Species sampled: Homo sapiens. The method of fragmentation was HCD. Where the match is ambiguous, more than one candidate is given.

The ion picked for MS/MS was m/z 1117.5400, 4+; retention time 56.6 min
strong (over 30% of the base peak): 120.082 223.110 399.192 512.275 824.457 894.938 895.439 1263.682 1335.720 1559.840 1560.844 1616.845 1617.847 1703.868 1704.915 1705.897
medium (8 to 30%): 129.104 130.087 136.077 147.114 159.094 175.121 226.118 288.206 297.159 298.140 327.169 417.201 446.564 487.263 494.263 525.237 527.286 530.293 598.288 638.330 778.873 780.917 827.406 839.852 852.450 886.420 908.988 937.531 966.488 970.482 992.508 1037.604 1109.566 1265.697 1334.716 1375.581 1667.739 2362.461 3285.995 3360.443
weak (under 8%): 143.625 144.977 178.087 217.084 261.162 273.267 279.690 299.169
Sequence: EEC(cam)KQRC(cam)PPGVVPAC(cam)HNSKDTVTISGPQAPVFEFVEQLR [0.60]
Precursor neutral mass: 4466.131 Da
Matched peaks: 120.082 -> Imm-F, 175.121 -> y1, 288.206 -> y2, 297.159 -> int(PQA), 417.201 -> int(DTVT), 527.286 -> y4-H2O, 852.450 -> y15 2+, 908.988 -> y16 2+, 1263.682 -> y10, 1334.716 -> y11, 1559.840 -> y13, 1560.844 -> y13 iso1, 1616.845 -> y14, 1617.847 -> y14 iso1, 1703.868 -> y15